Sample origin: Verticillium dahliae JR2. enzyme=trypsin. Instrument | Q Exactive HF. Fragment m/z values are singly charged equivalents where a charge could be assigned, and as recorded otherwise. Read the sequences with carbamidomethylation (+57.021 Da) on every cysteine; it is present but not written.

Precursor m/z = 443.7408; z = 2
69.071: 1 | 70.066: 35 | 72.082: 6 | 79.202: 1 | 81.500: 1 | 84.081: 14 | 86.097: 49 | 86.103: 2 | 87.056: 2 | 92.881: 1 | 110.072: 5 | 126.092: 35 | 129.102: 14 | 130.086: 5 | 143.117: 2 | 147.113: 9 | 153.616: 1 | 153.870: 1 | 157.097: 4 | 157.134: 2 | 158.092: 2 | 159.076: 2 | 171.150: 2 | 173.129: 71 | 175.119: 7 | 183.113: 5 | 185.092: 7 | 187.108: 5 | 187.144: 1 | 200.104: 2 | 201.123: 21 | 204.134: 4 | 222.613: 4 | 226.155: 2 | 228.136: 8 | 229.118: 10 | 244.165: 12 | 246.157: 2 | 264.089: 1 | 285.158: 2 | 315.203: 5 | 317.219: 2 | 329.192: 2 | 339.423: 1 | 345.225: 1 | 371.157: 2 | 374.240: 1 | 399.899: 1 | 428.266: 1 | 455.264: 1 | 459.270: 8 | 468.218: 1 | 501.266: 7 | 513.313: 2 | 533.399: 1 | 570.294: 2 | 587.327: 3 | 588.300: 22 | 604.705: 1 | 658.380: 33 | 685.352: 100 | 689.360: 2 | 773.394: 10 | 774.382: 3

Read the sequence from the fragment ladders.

For the precursor at m/z 443.7408 in charge state 2+, the neutral mass is 885.467 Da.

y ions: C-terminus first, starting mass water plus a proton (19.018):
y1 175.119: +156.101 = R
y2 246.157: +71.038 = A
y3 345.225: +99.068 = V
y4 459.270: +114.045 = N
y5 587.327: +128.057 = Q
y 773.394: +186.067 = perhaps W, or A + D, or E + G (order unknown)
MH+ - last y ion: 113.08 = L/I

Putting the steps together: L[gap 186.067]QNVAR. This is not a full sequence. Leu and Ile weigh the same, so both are written L.

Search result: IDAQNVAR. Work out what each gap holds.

186.067: DA, 186.064 by calculation
Total: 885.467 Da calculated, 885.467 Da from the precursor.

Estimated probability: 0.95
Ion assignments: [(72.08, "Imm-V"), (86.10, "Imm-L/I"), (87.06, "Imm-N"), (158.09, "y_1-NH3"), (175.12, "y_1"), (201.12, "a_2"), (229.12, "b_2"), (246.16, "y_2"), (285.16, "internal NVA"), (345.23, "y_3"), (459.27, "y_4"), (587.33, "y_5"), (773.39, "y_7")]
Apparently also in the isolation window: SLPSGEAPK (2+), giving y_1 147.11, y_2 244.17, y_3 315.20, y_5 501.27, y_6 588.30, y_7 685.35